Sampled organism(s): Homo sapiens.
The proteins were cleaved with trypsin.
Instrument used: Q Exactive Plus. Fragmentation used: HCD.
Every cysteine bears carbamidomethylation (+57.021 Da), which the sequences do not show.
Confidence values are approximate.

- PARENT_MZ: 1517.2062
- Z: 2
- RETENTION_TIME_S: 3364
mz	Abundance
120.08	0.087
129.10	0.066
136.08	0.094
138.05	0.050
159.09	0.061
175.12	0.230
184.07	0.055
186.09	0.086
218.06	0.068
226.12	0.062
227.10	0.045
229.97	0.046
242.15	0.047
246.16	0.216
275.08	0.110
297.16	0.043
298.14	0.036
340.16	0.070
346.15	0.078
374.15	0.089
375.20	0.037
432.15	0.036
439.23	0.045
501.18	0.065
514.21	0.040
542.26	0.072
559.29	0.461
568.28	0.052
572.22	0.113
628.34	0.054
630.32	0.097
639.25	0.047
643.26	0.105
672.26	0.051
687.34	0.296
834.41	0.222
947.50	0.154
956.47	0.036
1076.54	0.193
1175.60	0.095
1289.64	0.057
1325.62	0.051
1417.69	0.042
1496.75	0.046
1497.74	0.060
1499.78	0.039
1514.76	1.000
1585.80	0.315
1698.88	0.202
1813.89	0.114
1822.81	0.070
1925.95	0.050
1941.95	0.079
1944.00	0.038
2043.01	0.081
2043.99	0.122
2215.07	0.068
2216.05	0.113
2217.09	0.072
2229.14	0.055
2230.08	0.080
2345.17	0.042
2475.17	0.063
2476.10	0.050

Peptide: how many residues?
28 residues in total.

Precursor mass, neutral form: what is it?
M = (m/z − 1.00728) × 2 = 3032.398 Da.

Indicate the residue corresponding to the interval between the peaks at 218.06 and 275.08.
Gap: 57.02 | Match: glycine (G) | Residue mass: 57.02

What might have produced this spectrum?
  GCGVGQMDWTQDLAPQNVELFGAPSEAR	confident, 99%

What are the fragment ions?
120.08 (F immonium); 159.09 (W immonium); 175.12 (y1); 186.09 (int(GQ)); 218.06 (b2); 226.12 (int(PQ)); 246.16 (y2); 275.08 (b3); 297.16 (int(APQ)); 340.16 (int(PQN)); 346.15 (a4); 374.15 (b4); 375.20 (y3); 432.15 (int(GQMD)); 439.23 (int(PQNV)); 542.26 (y5-NH3); 559.29 (y5); 630.32 (y6); 672.26 (b7-H2O); 687.34 (y7); 834.41 (y8); 947.50 (y9); 1076.54 (y10); 1175.60 (y11); 1289.64 (y12); 1417.69 (y13); 1496.75 (y14-H2O); 1497.74 (y14-NH3); 1514.76 (y14); 1585.80 (y15); 1698.88 (y16); 1813.89 (y17); 1941.95 (y18); 2043.01 (y19); 2475.17 (y22)

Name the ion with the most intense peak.
The peak at m/z 1514.76 is the ion y14, which here means the last 14 residues (PQNVELFGAPSEAR), charge 1+.

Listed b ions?
b2, b3 and b4.